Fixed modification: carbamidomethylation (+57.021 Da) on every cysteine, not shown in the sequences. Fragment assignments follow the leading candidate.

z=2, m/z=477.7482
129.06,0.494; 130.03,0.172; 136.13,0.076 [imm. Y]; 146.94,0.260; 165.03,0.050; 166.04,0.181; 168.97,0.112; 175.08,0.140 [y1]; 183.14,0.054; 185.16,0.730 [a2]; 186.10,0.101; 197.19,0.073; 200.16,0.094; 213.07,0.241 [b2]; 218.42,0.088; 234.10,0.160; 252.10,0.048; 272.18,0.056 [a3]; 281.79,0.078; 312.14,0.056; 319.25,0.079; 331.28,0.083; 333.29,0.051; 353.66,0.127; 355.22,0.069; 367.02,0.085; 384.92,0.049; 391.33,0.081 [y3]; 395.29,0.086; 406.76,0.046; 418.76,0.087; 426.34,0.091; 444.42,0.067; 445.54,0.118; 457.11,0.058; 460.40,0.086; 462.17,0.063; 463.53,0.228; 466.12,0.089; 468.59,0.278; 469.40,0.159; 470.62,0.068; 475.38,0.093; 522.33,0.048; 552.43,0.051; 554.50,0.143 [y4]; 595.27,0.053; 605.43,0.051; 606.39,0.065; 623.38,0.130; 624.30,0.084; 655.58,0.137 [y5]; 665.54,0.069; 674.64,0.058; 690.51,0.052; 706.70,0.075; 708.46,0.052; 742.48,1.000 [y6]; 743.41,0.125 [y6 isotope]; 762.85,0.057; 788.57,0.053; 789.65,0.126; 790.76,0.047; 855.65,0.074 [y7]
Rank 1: VLSTYSER
ID confidence: high, 99%
Modified residues: none
Formula: C41H67N11O15
Calculated monoisotopic mass: 953.4818 Da
Mass error: +0.0 ppm
Matched intensity: 35%
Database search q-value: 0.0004
Source protein: Adenine deaminase (ade, A0AAX3WAQ3)
Location: 40-47
Protein's organism: Methylorubrum extorquens
Measured neutral mass: 953.482 Da
Order taken from the database: S6-E7

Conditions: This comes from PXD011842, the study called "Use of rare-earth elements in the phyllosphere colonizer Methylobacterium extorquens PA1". The sample derives from Methylorubrum extorquens PA1. Experimental condition: strain: PA1; material: bacterial cells. Enzyme: trypsin. How were the spectra acquired? On Orbitrap Fusion, using HCD. Expect fragment mass errors of up to 0.5 m/z.